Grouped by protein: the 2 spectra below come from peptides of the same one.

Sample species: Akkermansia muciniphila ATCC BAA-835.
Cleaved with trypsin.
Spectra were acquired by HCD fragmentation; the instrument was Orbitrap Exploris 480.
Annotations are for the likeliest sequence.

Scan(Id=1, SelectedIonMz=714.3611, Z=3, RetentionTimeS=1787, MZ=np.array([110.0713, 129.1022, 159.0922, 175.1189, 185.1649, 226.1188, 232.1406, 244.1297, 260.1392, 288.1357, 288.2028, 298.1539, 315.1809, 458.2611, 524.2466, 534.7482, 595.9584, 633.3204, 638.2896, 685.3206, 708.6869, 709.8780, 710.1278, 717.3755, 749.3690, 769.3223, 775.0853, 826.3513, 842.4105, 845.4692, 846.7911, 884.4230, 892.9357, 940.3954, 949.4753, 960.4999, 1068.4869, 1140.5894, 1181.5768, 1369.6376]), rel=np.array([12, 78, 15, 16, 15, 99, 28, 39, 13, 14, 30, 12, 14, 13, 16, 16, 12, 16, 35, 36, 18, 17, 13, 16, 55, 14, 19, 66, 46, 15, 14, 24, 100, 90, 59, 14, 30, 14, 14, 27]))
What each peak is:
159.0922 → immonium W
175.1189 → y1
226.1188 → b3-H2O
232.1406 → y2
244.1297 → b3
260.1392 → int(TW-CO)
288.1357 → int(TW)
315.1809 → int(WK)
458.2611 → b5
524.2466 → y4
534.7482 → y9 2+
633.3204 → y16 3+
638.2896 → y5
685.3206 → y12 2+
708.6869 → precursor-NH3 3+
749.3690 → y13 2+
826.3513 → y7
842.4105 → y14 2+
884.4230 → y15-NH3 2+
892.9357 → y15 2+
940.3954 → y8
949.4753 → y16 2+
960.4999 → b9
1068.4869 → y9
1181.5768 → y10
1369.6376 → y12
Match: GSVITWKGMLKNGMNYEGR
Estimated probability: 0.99
Other contenders: -

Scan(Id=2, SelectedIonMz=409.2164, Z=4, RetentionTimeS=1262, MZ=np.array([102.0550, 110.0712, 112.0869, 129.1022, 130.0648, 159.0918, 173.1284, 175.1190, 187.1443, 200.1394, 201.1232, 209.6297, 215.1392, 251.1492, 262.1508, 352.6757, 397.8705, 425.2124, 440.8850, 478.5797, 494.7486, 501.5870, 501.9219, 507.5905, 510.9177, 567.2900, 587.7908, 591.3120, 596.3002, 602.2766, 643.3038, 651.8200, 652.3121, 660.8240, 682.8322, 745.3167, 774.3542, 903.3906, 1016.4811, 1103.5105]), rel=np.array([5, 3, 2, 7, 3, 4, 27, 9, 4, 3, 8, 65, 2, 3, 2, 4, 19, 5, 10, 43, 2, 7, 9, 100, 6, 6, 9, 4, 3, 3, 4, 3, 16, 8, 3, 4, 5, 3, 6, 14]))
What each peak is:
102.0550 → immonium E
112.0869 → immonium R-NH3
159.0918 → immonium W
173.1284 → a2
175.1190 → y1
201.1232 → b2
209.6297 → y3 2+
397.8705 → y10 3+
425.2124 → y8 2+
440.8850 → y11 3+
478.5797 → y12 3+
494.7486 → y9-NH3 2+
507.5905 → y13 3+
587.7908 → y10-NH3 2+
596.3002 → y10 2+
651.8200 → y11-H2O 2+
652.3121 → b12 2+
660.8240 → y11 2+
Match: LSLEWRGTTGDSRR
Estimated probability: 0.99
Other contenders: -

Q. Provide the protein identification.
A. Glycosyl hydrolase (Amuc_1120, B2UR61).

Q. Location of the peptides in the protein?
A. GSVITWKGMLKNGMNYEGR (209-227), LSLEWRGTTGDSRR (640-653).

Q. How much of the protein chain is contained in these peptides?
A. Sequence coverage: 33/796 residues, 4%.